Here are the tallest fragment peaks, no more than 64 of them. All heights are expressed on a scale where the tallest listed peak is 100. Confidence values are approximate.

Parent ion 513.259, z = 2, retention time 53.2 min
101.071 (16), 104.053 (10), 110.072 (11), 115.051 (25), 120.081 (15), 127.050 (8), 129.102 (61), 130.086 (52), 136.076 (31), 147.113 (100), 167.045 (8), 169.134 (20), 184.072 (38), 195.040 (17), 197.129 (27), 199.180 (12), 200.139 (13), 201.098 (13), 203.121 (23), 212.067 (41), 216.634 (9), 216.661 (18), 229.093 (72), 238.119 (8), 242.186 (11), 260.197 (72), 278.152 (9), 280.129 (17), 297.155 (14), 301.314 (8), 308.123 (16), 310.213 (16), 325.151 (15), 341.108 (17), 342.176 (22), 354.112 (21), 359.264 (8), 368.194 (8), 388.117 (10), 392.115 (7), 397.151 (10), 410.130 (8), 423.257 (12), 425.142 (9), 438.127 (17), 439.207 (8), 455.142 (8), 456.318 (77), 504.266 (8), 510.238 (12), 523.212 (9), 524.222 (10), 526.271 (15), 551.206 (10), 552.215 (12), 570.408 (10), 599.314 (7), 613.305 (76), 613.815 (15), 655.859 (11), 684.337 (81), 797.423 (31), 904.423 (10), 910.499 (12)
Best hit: NNLASCYLK
Confidence: 0.99
Modified residues: none; Elemental formula: C44H72N12O14S; Monoisotopic mass: 1024.5012 Da; Intensity explained: 52%; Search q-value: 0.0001; Precursor neutral mass: 1024.503 Da; Stretches of unproven order: none
Ion assignments:
101.071 16 ?
104.053 10 ?
110.072 11 ?
115.051 25 ?
120.081 15 ?
127.050 8 ?
129.102 61 y1-H2O
130.086 52 y1-NH3
136.076 31 imm Y
147.113 100 y1
167.045 8 ?
169.134 20 ?
184.072 38 ?
195.040 17 ?
197.129 27 ?
199.180 12 ?
200.139 13 ?
201.098 13 a2
203.121 23 ?
212.067 41 b2-NH3
216.634 9 ?
216.661 18 ?
229.093 72 b2
238.119 8 ?
242.186 11 y2-H2O
260.197 72 y2
278.152 9 ?
280.129 17 ?
297.155 14 ?
301.314 8 ?
308.123 16 ?
310.213 16 ?
325.151 15 b3-NH3
341.108 17 ?
342.176 22 b3
354.112 21 internal-SCY
359.264 8 ?
368.194 8 ?
388.117 10 ?
392.115 7 ?
397.151 10 ?
410.130 8 ?
423.257 12 y3
425.142 9 ?
438.127 17 ?
439.207 8 ?
455.142 8 ?
456.318 77 ?
504.266 8 ?
510.238 12 ?
523.212 9 ?
524.222 10 ?
526.271 15 y4
551.206 10 ?
552.215 12 ?
570.408 10 ?
599.314 7 ?
613.305 76 y5
613.815 15 ?
655.859 11 ?
684.337 81 y6
797.423 31 y7
904.423 10 ?
910.499 12 ?

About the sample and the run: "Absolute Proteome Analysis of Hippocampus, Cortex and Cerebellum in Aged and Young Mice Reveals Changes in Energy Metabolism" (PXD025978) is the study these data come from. Taxon: Mus musculus. Sample details: strain: C57BL/10J; extract: SDS lysate, MED FASP LysC and trypsin digest. Enzymatic digestion was performed using trypsin. The measurements used Q Exactive HF as the mass spectrometer and HCD for fragmentation.